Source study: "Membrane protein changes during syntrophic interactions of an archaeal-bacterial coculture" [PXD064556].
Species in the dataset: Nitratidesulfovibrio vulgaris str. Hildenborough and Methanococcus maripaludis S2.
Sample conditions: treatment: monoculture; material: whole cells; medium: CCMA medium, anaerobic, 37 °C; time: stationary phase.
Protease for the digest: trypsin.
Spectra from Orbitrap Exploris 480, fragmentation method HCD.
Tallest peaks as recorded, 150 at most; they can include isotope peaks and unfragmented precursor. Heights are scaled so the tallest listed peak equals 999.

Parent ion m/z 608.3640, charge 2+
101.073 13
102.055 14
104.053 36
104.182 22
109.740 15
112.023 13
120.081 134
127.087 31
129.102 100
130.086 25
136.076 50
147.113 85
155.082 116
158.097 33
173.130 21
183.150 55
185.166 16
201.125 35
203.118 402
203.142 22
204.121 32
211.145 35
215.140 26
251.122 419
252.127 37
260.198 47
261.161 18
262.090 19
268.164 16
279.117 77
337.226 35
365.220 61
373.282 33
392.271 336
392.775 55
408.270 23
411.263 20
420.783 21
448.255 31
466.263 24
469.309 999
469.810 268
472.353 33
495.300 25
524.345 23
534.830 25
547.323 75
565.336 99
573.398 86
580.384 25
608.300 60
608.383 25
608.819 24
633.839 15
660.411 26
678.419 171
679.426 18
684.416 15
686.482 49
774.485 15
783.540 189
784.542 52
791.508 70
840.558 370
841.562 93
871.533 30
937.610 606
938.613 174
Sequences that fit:
- FMPGPITVILK - 99%
Modified residues: none
Chemical formula: C59H98N12O13S
Precursor mass error: +3.1 ppm
Protein match: L-threonylcarbamoyladenylate synthase (MMP0186, Q6M0T2)
Neutral mass: 1214.713 Da
Annotation: 104.053 M immonium, 120.081 F immonium, 127.087 int. PG-CO, 129.102 y1-H2O, 130.086 y1-NH3, 147.113 y1, 155.082 int. PG, 173.130 int. TV-CO, 183.150 int. PI-CO, 201.125 int. TV, 211.145 int. PI, 215.140 int. IT, 251.122 a2, 252.127 a2 13C, 260.198 y2, 268.164 int. GPI, 279.117 b2, 365.220 int. PGPI, 373.282 y3, 392.271 y7++, 392.775 y7++ 13C, 411.263 int. PITV, 420.783 y8++, 469.309 y9++, 469.810 y9++ 13C, 472.353 y4, 524.345 int. PITVI, 534.830 y10++, 565.336 int. PGPITV, 573.398 y5, 686.482 y6, 783.540 y7, 784.542 y7 13C, 840.558 y8, 841.562 y8 13C, 937.610 y9, 938.613 y9 13C